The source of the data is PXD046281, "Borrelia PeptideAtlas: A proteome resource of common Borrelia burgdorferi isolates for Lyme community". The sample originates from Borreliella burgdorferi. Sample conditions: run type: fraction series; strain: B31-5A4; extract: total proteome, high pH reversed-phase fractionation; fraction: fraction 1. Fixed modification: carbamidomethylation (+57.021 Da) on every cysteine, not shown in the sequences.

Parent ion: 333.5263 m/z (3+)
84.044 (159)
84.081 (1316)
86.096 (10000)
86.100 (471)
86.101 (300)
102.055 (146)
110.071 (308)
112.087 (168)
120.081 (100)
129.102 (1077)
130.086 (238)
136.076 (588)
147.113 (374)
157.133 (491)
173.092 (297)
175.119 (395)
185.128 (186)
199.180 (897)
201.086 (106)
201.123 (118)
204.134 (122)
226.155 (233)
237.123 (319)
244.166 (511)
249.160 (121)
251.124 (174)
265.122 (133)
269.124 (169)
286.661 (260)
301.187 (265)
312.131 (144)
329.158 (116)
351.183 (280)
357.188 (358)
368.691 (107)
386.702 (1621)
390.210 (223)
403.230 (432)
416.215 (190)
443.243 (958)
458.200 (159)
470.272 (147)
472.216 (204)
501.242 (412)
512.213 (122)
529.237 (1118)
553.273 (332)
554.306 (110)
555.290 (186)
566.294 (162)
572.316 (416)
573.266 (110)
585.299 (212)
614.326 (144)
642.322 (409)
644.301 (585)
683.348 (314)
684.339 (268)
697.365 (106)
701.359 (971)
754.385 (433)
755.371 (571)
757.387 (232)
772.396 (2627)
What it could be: unknown
Precursor neutral mass: 997.557 Da